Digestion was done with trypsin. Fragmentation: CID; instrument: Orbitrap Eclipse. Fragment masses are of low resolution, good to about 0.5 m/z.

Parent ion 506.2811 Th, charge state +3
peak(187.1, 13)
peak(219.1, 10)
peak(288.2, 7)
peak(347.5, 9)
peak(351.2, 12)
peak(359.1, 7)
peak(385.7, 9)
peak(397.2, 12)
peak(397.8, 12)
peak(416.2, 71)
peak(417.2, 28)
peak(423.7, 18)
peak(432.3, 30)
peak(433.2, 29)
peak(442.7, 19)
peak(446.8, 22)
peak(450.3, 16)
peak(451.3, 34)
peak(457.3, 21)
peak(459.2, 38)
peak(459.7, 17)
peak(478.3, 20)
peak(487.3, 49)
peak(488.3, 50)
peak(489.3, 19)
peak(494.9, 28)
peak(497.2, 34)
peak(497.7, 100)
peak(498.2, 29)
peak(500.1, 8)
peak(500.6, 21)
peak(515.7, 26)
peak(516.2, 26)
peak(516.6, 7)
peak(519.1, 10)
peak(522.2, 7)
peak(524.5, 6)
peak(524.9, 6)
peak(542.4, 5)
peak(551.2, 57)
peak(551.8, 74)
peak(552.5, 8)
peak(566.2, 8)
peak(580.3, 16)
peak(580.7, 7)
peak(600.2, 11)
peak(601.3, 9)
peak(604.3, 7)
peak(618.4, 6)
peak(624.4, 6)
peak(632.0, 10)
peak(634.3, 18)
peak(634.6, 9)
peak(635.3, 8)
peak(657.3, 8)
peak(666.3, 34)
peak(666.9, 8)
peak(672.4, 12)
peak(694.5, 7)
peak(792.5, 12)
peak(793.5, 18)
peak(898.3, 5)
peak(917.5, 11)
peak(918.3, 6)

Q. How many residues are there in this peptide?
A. 12 residues long.

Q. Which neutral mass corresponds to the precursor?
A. The neutral mass is 1515.821 Da, from (m/z − 1.00728) × 3.

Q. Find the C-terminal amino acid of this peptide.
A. R, arginine.

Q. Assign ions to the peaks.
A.
* 288.2 = y2 +IR
* 359.1 = y3 +A
* 416.2 = y4 +G
* 487.3 = y5 +A
* 600.2 = y6 +L
* 442.7 = y9(2+) +PDA
* 500.1 = y10(2+) +D
* 519.1 = b2 +[TMTpro]-DV
* 634.3 = b3 +D
* 917.5 = b6 +PDA
* 459.2 = b6(2+)
* 515.7 = b7(2+) +L
* 551.2 = b8(2+) +A
* 450.3 = b6-H2O(2+)
* 542.4 = b8-H2O(2+)
* 500.6 = precursor-H2O(3+)
* 918.3 = b6 iso1

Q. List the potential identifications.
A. {"[TMTpro]-DVDPDALAGAIR": 0.99}

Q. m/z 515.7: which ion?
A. For m/z 515.7, the assignment is b7(2+): the first 7 residues (DVDPDAL), charge 2+.

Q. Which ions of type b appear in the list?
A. b2, b3, b6, b7 and b8.

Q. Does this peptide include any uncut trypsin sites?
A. No missed cleavages.

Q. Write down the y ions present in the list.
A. y2, y3, y4, y5, y6, y9 and y10.